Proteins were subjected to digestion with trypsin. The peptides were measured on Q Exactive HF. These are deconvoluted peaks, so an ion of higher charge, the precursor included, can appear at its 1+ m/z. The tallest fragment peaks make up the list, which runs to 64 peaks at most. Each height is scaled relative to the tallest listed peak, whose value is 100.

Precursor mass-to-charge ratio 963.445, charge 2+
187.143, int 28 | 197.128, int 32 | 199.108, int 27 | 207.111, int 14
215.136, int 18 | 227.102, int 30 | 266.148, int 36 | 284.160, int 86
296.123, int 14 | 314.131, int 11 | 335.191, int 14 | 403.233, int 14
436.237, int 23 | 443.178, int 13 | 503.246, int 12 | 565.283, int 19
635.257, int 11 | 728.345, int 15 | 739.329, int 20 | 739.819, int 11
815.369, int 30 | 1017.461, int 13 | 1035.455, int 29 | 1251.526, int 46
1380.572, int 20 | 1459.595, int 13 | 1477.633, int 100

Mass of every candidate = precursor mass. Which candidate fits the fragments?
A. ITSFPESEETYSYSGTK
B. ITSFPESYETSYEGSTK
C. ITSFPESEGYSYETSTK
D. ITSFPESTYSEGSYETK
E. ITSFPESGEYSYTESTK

Choice C, ITSFPESEGYSYETSTK. Ion types: b and y; matched: 6 for A, 6 for B, 11 for C, 5 for D and 9 for E.

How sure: highly likely
Ion assignments:
  187.14 a2
  197.13 b2-H2O
  199.11 internal PE-CO
  215.14 b2
  227.10 internal PE
  284.16 b3-H2O
  296.12 internal PES-H2O
  314.13 internal PES
  335.19 y3
  436.24 y4
  443.18 internal PESE
  565.28 y5
  728.35 y6
  739.33 y13++
  815.37 y7
  1017.46 y9-H2O
  1035.46 y9
  1251.53 y11
  1380.57 y12
  1459.60 y13-H2O
  1477.63 y13